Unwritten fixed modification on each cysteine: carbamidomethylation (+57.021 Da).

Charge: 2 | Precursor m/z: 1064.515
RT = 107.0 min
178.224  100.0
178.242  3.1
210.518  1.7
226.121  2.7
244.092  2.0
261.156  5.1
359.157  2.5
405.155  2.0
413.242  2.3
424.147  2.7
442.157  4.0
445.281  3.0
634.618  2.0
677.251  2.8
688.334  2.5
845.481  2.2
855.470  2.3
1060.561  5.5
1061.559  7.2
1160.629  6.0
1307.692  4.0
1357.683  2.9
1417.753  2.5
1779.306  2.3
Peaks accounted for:
m/z 261.156: y_2
m/z 445.281: y_4
m/z 845.481: y_8
m/z 1060.561: y_10
m/z 244.092: b_2
m/z 1417.753: y_13-NH3
m/z 442.157: b_4-H2O
m/z 677.251: b_6-NH3
m/z 1061.559: y_10+i
Proposed sequence: ENTDYAQFVSQIDTAAINK [0.90]
Chemical formula: C92H142N24O34 | Explained intensity: 20% | Neutral mass: 2127.015 Da

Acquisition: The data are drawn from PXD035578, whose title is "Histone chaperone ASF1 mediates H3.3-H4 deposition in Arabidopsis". The analysed material came from Arabidopsis thaliana. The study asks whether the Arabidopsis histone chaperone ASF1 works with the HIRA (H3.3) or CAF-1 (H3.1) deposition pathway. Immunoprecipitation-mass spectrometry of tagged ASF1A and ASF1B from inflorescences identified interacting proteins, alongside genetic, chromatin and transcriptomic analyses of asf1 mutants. Sample conditions: strain: Col-0; method: IP-MS, 140 min gradient, Orbitrap. Proteins were subjected to digestion with trypsin. Peptides were fragmented with HCD.